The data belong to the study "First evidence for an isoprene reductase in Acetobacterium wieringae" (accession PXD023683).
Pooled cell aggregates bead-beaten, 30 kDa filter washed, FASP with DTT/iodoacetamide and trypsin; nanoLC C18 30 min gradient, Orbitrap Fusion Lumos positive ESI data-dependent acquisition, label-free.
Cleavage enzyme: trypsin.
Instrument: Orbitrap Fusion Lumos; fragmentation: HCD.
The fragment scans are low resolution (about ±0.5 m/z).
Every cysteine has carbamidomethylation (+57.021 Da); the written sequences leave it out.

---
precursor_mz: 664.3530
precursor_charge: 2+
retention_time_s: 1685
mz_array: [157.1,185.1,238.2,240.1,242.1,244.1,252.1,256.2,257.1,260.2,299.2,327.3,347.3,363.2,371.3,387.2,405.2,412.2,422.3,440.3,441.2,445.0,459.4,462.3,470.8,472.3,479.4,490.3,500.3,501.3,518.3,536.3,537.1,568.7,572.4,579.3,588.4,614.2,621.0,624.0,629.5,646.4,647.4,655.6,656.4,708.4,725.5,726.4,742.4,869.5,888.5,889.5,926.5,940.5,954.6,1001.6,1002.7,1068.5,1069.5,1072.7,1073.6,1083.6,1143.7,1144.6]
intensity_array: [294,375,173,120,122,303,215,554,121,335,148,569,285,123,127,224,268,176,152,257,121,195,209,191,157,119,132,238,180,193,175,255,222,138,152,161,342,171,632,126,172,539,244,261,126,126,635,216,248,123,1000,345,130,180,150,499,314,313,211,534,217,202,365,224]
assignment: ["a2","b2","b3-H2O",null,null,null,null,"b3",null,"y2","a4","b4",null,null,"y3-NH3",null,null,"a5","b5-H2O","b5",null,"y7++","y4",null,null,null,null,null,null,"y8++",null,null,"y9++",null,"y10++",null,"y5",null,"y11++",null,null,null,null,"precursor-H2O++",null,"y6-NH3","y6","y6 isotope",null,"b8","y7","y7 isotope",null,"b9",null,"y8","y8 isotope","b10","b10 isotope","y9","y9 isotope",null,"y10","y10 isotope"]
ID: SPAALYHEAQLK - 99%
Mods: none | Elemental formula: C60H94N16O18 | Calculated monoisotopic mass: 1326.6932 Da | Matched intensity: 65% | Bond coverage: 10 of 11 | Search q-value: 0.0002 | Measured neutral mass: 1326.691 Da